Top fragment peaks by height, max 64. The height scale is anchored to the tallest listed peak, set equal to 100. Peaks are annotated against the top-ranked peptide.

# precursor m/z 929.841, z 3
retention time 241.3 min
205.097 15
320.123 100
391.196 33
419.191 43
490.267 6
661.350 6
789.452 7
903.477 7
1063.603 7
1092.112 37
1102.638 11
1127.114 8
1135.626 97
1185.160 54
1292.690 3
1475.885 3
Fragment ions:
205.097 b2
320.123 b3
391.196 a4
419.191 b4
661.350 y6
789.452 y7
1063.603 y19²⁺
1092.112 y20²⁺
1102.638 y10
1127.114 y21-NH3²⁺
1135.626 y21²⁺
1185.160 y22²⁺
1292.690 b24²⁺
1475.885 y13
First choice: GFDVVSGGTQNHLFLLSLIKQEISGK
Estimated probability: 90%
Also possible: none close
Mods: none
Calculated mass: 2786.4967 Da
Bond coverage: 11 of 25
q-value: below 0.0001
Protein: Serine hydroxymethyltransferase 2 (glyA2, Q88Q27)
Location: 305-330
Protein's organism: Pseudomonas putida
Precursor neutral mass: 2786.501 Da

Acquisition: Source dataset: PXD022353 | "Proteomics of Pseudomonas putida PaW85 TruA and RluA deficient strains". Sample organism: Pseudomonas putida KT2440. Conditions of this sample: strain: PaW85 (KT2440 isogenic); material: whole cells; genotype: truA deletion; medium: M9 glucose + casamino acids; time: mid-log phase. Proteolysis was carried out with trypsin. Spectra from LTQ Orbitrap XL.